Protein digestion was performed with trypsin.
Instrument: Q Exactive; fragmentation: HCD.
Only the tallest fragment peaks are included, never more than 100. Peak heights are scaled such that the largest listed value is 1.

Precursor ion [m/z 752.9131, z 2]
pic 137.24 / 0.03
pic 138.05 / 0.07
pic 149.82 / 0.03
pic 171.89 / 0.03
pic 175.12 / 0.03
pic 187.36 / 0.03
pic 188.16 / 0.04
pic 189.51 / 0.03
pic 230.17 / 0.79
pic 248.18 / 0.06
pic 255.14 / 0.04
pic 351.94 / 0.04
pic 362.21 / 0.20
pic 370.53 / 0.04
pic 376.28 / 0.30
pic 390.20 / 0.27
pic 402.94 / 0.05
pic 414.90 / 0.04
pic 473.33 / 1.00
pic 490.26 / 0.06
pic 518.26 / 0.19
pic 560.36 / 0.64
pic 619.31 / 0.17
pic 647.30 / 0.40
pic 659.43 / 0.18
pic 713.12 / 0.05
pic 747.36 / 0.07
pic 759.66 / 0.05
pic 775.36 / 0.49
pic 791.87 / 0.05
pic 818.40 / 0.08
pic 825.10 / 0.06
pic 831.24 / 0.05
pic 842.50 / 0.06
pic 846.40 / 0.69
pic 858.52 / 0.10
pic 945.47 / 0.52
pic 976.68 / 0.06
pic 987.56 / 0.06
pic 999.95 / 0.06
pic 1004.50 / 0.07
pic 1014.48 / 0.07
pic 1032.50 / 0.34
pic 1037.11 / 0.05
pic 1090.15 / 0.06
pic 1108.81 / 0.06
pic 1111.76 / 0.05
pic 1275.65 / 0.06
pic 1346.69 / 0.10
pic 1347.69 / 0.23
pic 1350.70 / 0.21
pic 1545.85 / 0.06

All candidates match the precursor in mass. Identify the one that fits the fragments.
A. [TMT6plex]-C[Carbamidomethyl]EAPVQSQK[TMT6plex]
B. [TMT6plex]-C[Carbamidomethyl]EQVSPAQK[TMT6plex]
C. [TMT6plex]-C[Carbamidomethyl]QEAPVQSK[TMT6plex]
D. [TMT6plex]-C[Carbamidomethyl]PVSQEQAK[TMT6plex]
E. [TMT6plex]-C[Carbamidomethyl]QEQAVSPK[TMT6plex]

Answer: E
b and y ions matched: 2 for A, 4 for B, 6 for C, 2 for D and 13 for E.

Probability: 99%
Labelled peaks: 230.17 -> tag ion | 362.21 -> a1 | 376.28 -> y1 | 390.20 -> b1 | 473.33 -> y2 | 490.26 -> a2 | 518.26 -> b2 | 560.36 -> y3 | 619.31 -> a3 | 647.30 -> b3 | 659.43 -> y4 | 747.36 -> a4 | 775.36 -> b4 | 818.40 -> a5 | 846.40 -> b5 | 858.52 -> y6 | 945.47 -> b6 | 987.56 -> y7 | 1004.50 -> a7 | 1014.48 -> b7-H2O | 1032.50 -> b7